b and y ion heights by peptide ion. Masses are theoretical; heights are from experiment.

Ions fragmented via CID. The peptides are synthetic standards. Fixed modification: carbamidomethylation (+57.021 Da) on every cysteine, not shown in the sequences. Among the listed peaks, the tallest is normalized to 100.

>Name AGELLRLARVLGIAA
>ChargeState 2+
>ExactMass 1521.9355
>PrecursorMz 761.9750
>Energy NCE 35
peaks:
1362.858|1 <b13>
1249.774|2 <b12>
1152.758|2 <y11>
1079.668|2 <b10>
1039.673|4 <y10>
980.600|3 <b9>
883.572|19 <y9>
824.499|19 <b8>
770.488|8 <y8>
753.462|25 <b7>
726.456|100 <y14++>
717.451|95 <b14++>
699.451|18 <y7>
697.946|22 <y13++>
681.933|28 <b13++>
640.378|12 <b6>
633.424|67 <y12++>
625.391|21 <b12++>
596.880|11 <b11++>
576.882|5 <y11++>
543.350|2 <y6>
540.338|6 <b10++>
520.340|6 <y10++>
490.804|9 <b9++>
484.277|6 <b5>
444.282|1 <y5>
442.290|1 <y9++>
412.753|2 <b8++>
385.748|27 <y8++>
371.193|4 <b4>
350.229|2 <y7++>
331.198|2 <y4>
258.108|2 <b3>

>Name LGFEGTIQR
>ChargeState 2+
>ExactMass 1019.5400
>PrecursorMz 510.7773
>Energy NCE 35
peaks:
907.463|17 <y8>
850.442|14 <y7>
846.436|7 <b8>
718.377|4 <b7>
703.373|45 <y6>
605.293|3 <b6>
574.331|100 <y5>
517.309|12 <y4>
504.245|4 <b5>
454.235|5 <y8++>
447.224|38 <b4>
425.725|72 <y7++>
416.262|33 <y3>
318.181|15 <b3>
303.178|16 <y2>
175.119|8 <y1>
171.113|4 <b2>

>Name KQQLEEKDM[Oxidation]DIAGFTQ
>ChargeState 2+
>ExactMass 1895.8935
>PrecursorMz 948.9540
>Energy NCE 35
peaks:
1768.806|2 <y15>
1649.784|5 <b14>
1640.747|3 <y14>
1512.689|4 <y13>
1502.716|7 <b13>
1445.694|22 <b12>
1399.605|12 <y12>
1374.657|34 <b11>
1270.562|15 <y11>
1261.573|27 <b10>
1146.546|7 <b9>
1141.519|11 <y10>
1013.424|3 <y9>
999.511|18 <b8>
898.398|18 <y8>
884.484|65 <b7>
875.919|100 <b15++>
825.396|52 <b14++>
820.877|15 <y14++>
756.389|24 <b6>
751.362|7 <y7>
723.351|14 <b12++>
700.306|5 <y12++>
687.832|11 <b11++>
636.335|17 <y6>
631.290|3 <b10++>
627.346|17 <b5>
573.777|2 <b9++>
523.251|8 <y5>
500.259|2 <b8++>
498.303|7 <b4>
452.214|2 <y4>

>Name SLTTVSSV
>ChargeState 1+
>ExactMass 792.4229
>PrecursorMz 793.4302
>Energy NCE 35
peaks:
676.351|57 <b7>
593.314|29 <y6>
589.319|51 <b6>
502.287|100 <b5>
492.266|18 <y5>
403.219|8 <b4>
391.219|6 <y4>
302.171|4 <b3>
292.150|4 <y3>